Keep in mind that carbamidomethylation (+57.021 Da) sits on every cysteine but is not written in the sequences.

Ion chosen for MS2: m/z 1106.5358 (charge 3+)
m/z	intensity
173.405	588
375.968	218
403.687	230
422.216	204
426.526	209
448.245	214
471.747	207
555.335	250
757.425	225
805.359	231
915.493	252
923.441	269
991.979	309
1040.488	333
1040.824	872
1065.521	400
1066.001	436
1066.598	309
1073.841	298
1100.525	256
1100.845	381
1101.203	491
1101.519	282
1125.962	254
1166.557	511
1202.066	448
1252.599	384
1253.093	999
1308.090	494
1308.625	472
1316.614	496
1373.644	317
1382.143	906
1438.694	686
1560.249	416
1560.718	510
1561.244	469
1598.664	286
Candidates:
#1 VVGWLMQTASDFHGFYHDCPVLTAAPIER (fairly confident)
Mods: only the fixed ones; Monoisotopic mass: 3316.5798 Da; Precursor error: +1.7 ppm; Share of listed intensity explained: 61%; Bond coverage: 11 of 28; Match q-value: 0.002; Source protein: Arginine--tRNA ligase (argS, A0A0D8FYN6); Protein positions: 483-511; Species: Ferrimicrobium acidiphilum; Neutral mass: 3316.586 Da; Order not fixed by the main ion series: G3-W4, S10-D11, G14-L22, T23-R29
Peaks accounted for: 757.43 = y7, 923.44 = y16++, 991.98 = y17++, 1065.52 = y18++, 1166.56 = y20++, 1202.07 = y21++, 1252.60 = y22++, 1316.61 = y23++, 1382.14 = y24++, 1438.69 = y25++, 1560.25 = y27++, 1040.49 = y27+++, 555.34 = b5, 915.49 = b8, 1308.09 = y23-NH3++, 1373.64 = y24-NH3++, 1100.53 = precursor-H2O+++, 1100.85 = precursor-NH3+++, 1040.82 = y27+++ M+1, 1253.09 = y22++ M+1

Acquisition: Organism: Ferrimicrobium acidiphilum DSM 19497. Sample details: strain: DSM 19497; material: cells. The proteins were cleaved with trypsin. How were the spectra acquired? On Orbitrap Fusion, using HCD.